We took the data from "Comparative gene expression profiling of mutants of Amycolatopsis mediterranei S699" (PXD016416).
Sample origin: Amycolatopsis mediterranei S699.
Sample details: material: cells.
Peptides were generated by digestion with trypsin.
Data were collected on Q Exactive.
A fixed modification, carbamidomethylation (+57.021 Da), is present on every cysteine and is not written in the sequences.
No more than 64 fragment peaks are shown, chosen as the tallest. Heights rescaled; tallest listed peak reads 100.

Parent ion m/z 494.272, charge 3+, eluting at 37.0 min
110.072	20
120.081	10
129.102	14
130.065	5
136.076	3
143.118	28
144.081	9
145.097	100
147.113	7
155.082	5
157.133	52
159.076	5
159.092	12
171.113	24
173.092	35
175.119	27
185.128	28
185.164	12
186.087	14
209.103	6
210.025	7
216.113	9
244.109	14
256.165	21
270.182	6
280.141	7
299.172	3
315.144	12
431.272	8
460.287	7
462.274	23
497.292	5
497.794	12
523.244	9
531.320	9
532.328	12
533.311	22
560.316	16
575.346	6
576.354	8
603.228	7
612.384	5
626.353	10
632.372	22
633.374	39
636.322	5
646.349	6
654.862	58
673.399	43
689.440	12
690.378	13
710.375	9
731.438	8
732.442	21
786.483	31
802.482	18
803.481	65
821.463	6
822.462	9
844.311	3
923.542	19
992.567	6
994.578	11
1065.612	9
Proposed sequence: TAGWAAHILEQKR - secure, 99%
Modifications: none | Calculated monoisotopic mass: 1479.7946 Da | Share of listed intensity explained: 49% | Protein: citrate synthase (unknown stereospecificity) (RAM_43385, A0A9R0UDN2) | Position in protein: 339-351 | Protein's organism: Amycolatopsis mediterranei | Observed mass: 1479.794 Da
Peak labels: 145.097 -> a2 | 654.862 -> y11 2+ | 673.399 -> y5 | 173.092 -> b2 | 786.483 -> y6 | 175.119 -> y1 | 462.274 -> y7 2+ | 533.311 -> y9 2+ | 110.072 -> Imm-H | 923.542 -> y7 | 560.316 -> y4 | 244.109 -> GW internal | 690.378 -> y12 2+ | 315.144 -> AGW internal | 497.794 -> y8 2+ | 159.092 -> Imm-W | 994.578 -> y8 | 626.353 -> y10 2+ | 216.113 -> GW-CO internal | 1065.612 -> y9 | 431.272 -> y3 | 280.141 -> AAH internal | 209.103 -> AH internal | 646.349 -> y11-NH3 2+ | 155.082 -> b2-H2O